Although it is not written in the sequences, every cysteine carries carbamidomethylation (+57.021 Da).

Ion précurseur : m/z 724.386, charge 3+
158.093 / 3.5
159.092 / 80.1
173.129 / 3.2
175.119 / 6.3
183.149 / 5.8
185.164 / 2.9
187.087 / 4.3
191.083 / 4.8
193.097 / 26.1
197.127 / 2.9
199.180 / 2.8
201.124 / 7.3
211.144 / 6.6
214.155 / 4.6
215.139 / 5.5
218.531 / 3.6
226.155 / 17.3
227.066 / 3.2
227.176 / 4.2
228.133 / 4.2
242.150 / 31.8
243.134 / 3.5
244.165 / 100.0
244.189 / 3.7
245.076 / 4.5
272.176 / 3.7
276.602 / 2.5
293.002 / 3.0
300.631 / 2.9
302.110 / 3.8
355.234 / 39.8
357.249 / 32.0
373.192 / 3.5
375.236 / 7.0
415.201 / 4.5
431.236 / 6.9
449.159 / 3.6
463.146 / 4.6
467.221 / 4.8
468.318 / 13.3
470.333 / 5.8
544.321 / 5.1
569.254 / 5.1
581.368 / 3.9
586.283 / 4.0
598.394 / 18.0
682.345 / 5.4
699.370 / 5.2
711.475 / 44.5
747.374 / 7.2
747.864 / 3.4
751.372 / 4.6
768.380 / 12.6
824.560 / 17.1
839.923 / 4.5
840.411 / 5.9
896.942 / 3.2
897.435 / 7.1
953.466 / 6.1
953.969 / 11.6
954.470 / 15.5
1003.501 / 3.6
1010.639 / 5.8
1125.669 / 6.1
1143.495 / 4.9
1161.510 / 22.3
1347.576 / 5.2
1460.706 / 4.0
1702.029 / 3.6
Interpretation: QGLADTLSMEDWLIQILPK
Probability: 98%
Theoretical neutral mass: 2170.1344 Da; Bonds covered: 10 of 18; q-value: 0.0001
Labelled peaks:
y2: 244.17
y3: 357.25
y4: 470.33
y5: 598.39
y6: 711.48
y7: 824.56
y8: 1010.64
y9: 1125.67
b6: 586.28
b7: 699.37
b11: 1161.51
b12: 1347.58
y2-H2O: 226.16
y5-NH3: 581.37
b5-H2O: 467.22
b6-NH3: 569.25
b7-NH3: 682.35
b11-H2O: 1143.50
a2: 158.09
int LS-CO: 173.13
int LP-CO: 183.15
int TL-H2O: 197.13
int LI-CO: 199.18
int LS: 201.12
int LP: 211.14
int IQ-CO: 214.16
int TL: 215.14
int ED-H2O: 227.07
int LI: 227.18
int IQ: 242.15
int ED: 245.08
int LIQ: 355.23
int SMED: 463.15
int LIQI: 468.32
imm. W: 159.09

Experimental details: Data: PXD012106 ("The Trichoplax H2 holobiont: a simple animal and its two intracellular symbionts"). Species of origin: Trichoplax sp. H2. The proteins underwent trypsin digestion. Data were collected with HCD fragmentation on Q Exactive.